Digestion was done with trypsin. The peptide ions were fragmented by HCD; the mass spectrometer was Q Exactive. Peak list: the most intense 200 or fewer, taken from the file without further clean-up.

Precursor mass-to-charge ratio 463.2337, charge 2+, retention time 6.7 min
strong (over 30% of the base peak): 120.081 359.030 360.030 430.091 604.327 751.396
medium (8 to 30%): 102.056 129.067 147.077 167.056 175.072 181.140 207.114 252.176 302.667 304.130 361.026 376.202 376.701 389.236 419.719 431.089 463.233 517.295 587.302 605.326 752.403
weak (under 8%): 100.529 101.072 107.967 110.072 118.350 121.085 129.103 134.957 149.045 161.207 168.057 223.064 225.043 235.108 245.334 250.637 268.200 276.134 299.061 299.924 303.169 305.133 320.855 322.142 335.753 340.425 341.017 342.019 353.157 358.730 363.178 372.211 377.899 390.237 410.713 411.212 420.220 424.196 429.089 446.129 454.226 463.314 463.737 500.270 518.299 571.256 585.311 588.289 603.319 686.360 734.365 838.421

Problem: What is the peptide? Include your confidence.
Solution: SSFSQHAR[+6.0201]
Est. probability: 0.99
Other possibilities: none in contention

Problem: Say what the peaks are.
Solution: imm. Q = 101.072; imm. H = 110.072; imm. F = 120.081; imm. F isotope = 121.085; a2 = 147.077; b2 = 175.072; y1 = 181.140; SF-CO internal = 207.114; SF internal = 235.108; y4-NH3++ = 250.637; y2 = 252.176; y5++ = 302.667; y5++ isotope = 303.169; b3-H2O = 304.130; b3-H2O isotope = 305.133; b3 = 322.142; SQH internal = 353.157; y3-NH3 = 372.211; y6++ = 376.202; y6++ isotope = 376.701; y3 = 389.236; y3 isotope = 390.237; y7-H2O++ = 410.713; y7-H2O++ isotope = 411.212; y7++ = 419.719; y7++ isotope = 420.220; SQHA internal = 424.196; parent-H2O++ = 454.226; parent++ = 463.233; parent++ isotope = 463.737; y4-NH3 = 500.270; y4 = 517.295; y4 isotope = 518.299; y5-NH3 = 587.302; y5 = 604.327; y5 isotope = 605.326; y6-NH3 = 734.365; y6 = 751.396; y6 isotope = 752.403; y7 = 838.421

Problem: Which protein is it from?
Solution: Prelamin-A/C (LMNA, P02545), residues 428 to 435.

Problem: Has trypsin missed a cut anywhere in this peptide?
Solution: No missed cleavages.